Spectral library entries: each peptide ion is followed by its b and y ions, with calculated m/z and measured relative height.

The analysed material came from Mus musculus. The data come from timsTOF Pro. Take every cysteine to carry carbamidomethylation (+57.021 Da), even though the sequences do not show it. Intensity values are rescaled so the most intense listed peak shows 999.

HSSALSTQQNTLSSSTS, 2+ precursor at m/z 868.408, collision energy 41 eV
[381.16] 867 y_4+
[383.17] 746 b_4+
[468.19] 593 y_5+
[496.25] 999 b_5+
[581.28] 724 y_6+
[583.28] 758 b_6+
[682.33] 406 y_7+
[684.33] 758 b_7+
[796.37] 494 y_8+
[812.39] 615 b_8+
[924.43] 329 y_9+
[940.45] 406 b_9+
[1052.49] 373 y_10+
[1054.49] 472 b_10+

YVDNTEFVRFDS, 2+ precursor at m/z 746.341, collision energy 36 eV
[368.15] 519 y_3+
[378.17] 409 b_3+
[492.21] 506 b_4+
[524.25] 999 y_4+
[593.26] 435 b_5+
[623.31] 409 y_5+
[722.30] 65 b_6+
[770.38] 824 y_6+
[869.37] 58 b_7+
[899.43] 610 y_7+
[968.44] 58 b_8+
[1000.47] 551 y_8+

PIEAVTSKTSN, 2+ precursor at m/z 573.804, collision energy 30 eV
[321.14] 223 y_3+
[340.19] 522 b_3+
[411.22] 999 b_4+
[449.24] 353 y_4+
[510.29] 361 b_5+
[536.27] 707 y_5+
[611.34] 384 b_6+
[637.32] 838 y_6+
[736.38] 438 y_7+
[807.42] 661 y_8+
[826.47] 254 b_8+
[936.46] 891 y_9+
[1014.55] 277 b_10+
[1049.55] 307 y_10+

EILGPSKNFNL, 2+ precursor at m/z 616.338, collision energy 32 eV
[356.22] 374 b_3+
[393.21] 569 y_3+
[413.24] 617 b_4+
[507.26] 382 y_4+
[510.29] 187 b_5+
[597.32] 203 b_6+
[635.35] 487 y_5+
[722.38] 382 y_6+
[725.42] 382 b_7+
[819.44] 983 y_7+
[839.46] 162 b_8+
[876.46] 999 y_8+
[986.53] 447 b_9+
[989.54] 812 y_9+
[1100.57] 227 b_10+

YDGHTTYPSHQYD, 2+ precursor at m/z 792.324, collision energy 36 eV
[297.11] 524 y_2+
[425.17] 407 y_3+
[473.18] 504 b_4+
[562.23] 562 y_4+
[574.23] 330 b_5+
[649.26] 87 y_5+
[675.27] 184 b_6+
[746.31] 999 y_6+
[838.34] 989 b_7+
[909.37] 213 y_7+
[935.39] 795 b_8+
[1010.42] 417 y_8+
[1022.42] 514 b_9+

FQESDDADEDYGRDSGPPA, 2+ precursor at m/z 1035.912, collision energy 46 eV
[405.18] 999 b_3+
[492.21] 905 b_4+
[607.24] 418 b_5+
[722.26] 427 b_6+
[756.36] 580 y_8+
[793.30] 77 b_7+
[908.33] 239 b_8+
[919.43] 478 y_9+
[1034.45] 452 y_10+
[1037.37] 265 b_9+

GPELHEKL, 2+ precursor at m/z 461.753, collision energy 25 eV
[389.24] 403 y_3+
[397.21] 307 b_4+
[526.30] 903 y_4+
[534.27] 234 b_5+
[639.38] 502 y_5+
[663.31] 445 b_6+
[768.43] 999 y_6+
[791.40] 362 b_7+
[865.48] 154 y_7+

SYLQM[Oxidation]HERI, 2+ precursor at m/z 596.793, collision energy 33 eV
[364.19] 557 b_3+
[417.25] 999 y_3+
[492.25] 230 b_4+
[554.30] 460 y_4+
[639.28] 339 b_5+
[701.34] 545 y_5+
[776.34] 157 b_6+
[829.40] 793 y_6+
[942.48] 648 y_7+

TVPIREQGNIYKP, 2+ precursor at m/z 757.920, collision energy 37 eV
[407.23] 854 y_3+
[520.31] 695 y_4+
[567.36] 782 b_5+
[819.44] 261 y_7+
[824.46] 261 b_7+
[881.48] 420 b_8+
[995.53] 999 b_9+

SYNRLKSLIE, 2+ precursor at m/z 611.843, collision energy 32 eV
[365.15] 440 b_3+
[461.26] 360 y_4+
[521.25] 360 b_4+
[589.36] 440 y_5+
[634.33] 599 b_5+
[702.44] 453 y_6+
[762.43] 999 b_6+
[849.46] 426 b_7+
[962.54] 739 b_8+
[972.58] 300 y_8+
[1075.63] 380 b_9+

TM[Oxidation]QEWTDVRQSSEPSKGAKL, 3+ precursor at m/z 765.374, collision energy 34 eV
[377.15] 701 b_3+
[388.26] 394 y_4+
[506.19] 500 b_4+
[516.35] 577 y_5+
[566.30] 797 y_11++
[582.26] 653 b_9++
[603.38] 557 y_6+
[644.35] 480 y_12++
[646.29] 500 b_10++
[692.27] 788 b_5+
[693.89] 586 y_13++
[700.44] 500 y_7+
[751.40] 778 y_14++
[797.84] 624 b_13++
[801.93] 826 y_15++
[829.48] 336 y_8+
[846.37] 980 b_14++
[894.97] 586 y_16++
[908.35] 577 b_7+
[916.51] 86 y_9+
[959.49] 442 y_17++
[1017.96] 960 b_18++
[1023.52] 999 y_18++

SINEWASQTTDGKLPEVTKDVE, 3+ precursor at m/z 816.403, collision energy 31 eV
[315.17] 281 b_3+
[444.21] 399 b_4+
[458.73] 471 y_8++
[490.25] 415 y_4+
[515.28] 247 y_9++
[579.32] 326 y_10++
[591.30] 354 y_5+
[607.83] 404 y_11++
[630.29] 999 b_5+
[665.35] 432 y_12++
[701.33] 168 b_6+
[709.83] 432 b_13++
[715.87] 326 y_13++
[766.37] 786 b_14++
[766.40] 236 y_14++
[788.36] 118 b_7+
[814.90] 196 b_15++
[819.41] 112 y_7+
[830.43] 573 y_15++
[873.94] 342 y_16++
[879.42] 449 b_16++
[909.46] 354 y_17++
[916.42] 286 b_8+
[916.46] 286 y_8+
[928.95] 342 b_17++
[1002.50] 348 y_18++
[1017.46] 225 b_9+
[1029.55] 241 y_9+
[1043.53] 185 b_19++
[1067.02] 438 y_19++